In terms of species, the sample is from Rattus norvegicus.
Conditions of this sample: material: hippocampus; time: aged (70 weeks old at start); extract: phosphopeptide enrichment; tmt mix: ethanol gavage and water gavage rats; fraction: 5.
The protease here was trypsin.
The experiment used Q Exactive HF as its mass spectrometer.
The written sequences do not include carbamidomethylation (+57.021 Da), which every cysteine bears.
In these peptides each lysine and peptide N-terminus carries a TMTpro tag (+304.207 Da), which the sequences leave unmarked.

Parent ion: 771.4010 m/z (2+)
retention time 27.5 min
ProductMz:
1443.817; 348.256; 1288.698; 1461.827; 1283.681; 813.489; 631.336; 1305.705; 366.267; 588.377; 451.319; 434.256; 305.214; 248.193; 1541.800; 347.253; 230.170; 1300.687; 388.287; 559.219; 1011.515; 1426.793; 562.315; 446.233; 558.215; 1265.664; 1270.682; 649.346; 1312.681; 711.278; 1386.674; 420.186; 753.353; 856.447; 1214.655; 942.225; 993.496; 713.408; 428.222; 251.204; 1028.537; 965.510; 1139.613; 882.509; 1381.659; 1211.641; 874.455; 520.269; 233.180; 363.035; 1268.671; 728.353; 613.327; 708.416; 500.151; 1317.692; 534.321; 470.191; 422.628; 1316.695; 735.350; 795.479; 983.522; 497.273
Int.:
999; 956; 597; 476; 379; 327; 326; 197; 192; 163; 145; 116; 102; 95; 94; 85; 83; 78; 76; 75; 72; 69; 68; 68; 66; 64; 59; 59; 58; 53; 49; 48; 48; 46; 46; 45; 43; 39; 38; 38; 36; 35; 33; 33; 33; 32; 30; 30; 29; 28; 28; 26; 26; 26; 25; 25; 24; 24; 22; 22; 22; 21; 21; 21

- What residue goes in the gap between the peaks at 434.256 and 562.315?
  The residue mass of glutamine (Q) is 128.059, which matches the gap of 128.059.

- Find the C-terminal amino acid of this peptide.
  Lysine [K].

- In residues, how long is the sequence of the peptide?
  The peptide is 7 residues long.

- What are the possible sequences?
  EQS[+79.9663]PQHK [very strong]

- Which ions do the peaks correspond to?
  {"305.214": "cleaved tag", "434.256": "b(1)", "451.319": "y(1)", "534.321": "a(2)", "562.315": "b(2)", "588.377": "y(2)", "631.336": "b(3)-98", "795.479": "y(4)-18", "813.489": "y(4)", "856.447": "b(5)-98", "882.509": "y(5)-98", "1541.800": "precursor"}

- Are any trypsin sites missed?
  Count: 0.

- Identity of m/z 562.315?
  m/z 562.315 is identified as b(2), representing the first 2 residues (EQ), charge 1+.

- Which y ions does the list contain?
  y1, y2 and y4.

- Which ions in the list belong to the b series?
  b1 and b2.